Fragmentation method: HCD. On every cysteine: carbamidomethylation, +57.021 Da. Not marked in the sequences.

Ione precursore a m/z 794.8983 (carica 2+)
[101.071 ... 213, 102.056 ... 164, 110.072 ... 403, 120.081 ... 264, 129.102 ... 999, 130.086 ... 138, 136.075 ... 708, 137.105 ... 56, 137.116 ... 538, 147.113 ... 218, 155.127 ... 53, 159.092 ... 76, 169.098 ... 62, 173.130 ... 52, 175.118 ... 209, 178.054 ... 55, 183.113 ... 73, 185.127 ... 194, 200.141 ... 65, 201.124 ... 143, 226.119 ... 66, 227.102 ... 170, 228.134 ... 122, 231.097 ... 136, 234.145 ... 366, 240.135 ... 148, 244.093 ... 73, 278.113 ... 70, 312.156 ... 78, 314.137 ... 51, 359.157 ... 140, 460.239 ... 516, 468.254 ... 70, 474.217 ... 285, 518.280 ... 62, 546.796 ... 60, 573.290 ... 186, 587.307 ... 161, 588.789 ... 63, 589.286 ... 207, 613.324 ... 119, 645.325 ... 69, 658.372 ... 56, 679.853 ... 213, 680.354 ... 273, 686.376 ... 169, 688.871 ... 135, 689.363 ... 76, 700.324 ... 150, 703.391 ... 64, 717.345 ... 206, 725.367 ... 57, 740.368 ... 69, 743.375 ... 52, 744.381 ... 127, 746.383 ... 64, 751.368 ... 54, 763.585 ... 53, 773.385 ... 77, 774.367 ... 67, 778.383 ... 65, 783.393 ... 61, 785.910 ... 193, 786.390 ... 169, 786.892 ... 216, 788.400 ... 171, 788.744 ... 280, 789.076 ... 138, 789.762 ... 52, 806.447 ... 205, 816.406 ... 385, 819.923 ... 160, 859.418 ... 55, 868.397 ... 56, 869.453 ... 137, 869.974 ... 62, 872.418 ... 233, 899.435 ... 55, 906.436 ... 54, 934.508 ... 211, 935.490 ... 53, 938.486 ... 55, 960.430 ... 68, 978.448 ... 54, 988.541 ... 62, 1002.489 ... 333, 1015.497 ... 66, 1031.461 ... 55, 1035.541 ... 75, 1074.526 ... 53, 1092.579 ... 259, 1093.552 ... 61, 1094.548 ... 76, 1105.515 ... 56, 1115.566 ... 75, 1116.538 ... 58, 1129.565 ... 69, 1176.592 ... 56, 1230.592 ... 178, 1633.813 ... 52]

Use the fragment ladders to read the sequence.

Precursor m/z 794.8983 at 2+ works out to 1587.782 Da neutral mass.

The y series is read from the C-terminus and starts from water plus a proton (19.018):
y1 147.113: +128.095 = K
y2 234.145: +87.032 = S
y4 460.239: +226.094 = a gap consistent with E + P
y5 589.286: +129.047 = E
y6 717.345: +128.059 = Q
y7 816.406: +99.061 = V
y8 1002.489: +186.083 = W
y9 1115.566: +113.077 = L/I
y10 1230.592: +115.026 = D
Gap from the last y ion to MH+: 358.20 = unidentified residues

b ions, from the N-terminus, starting at a proton (1.007):
b2 231.097: +230.090 = a gap consistent with E + T, or M + V
b4 474.217: +243.120 = a gap consistent with D + K, or G + W, or R + S
b5 587.307: +113.090 = L/I
b6 773.385: +186.078 = W
b? 1129.565: +356.180 = unidentified residues

From b 231.097, y 1230.592 and the neutral mass: 128.11 = K

That gives [230.090 Da]KDLWVQE[226.094 Da]SK; these steps do not settle the rest. Any L could be I.

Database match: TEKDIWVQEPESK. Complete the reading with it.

The gap of 230.090 is TE, calculated 230.090.
The gap of 226.094 is PE, calculated 226.095.
Whole peptide: calculated 1587.778 Da, measured 1587.782.

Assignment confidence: confident, 99%
Assigned peaks:
y1	147.113
y2	234.145
y4	460.239
y5	589.286
y6	717.345
y7	816.406
y8	1002.489
y9	1115.566
y10	1230.592
y11++	679.853
y12++	744.381
b2	231.097
b4	474.217
b5	587.307
b6	773.385
b9	1129.565
y1-H2O	129.102
y1-NH3	130.086
y6-NH3	700.324
parent-NH3++	786.390
int(PES)	314.137
imm(Q)	101.071
imm(E)	102.056
imm(W)	159.092
y11++ M+1	680.354
parent-NH3++ M+1	786.892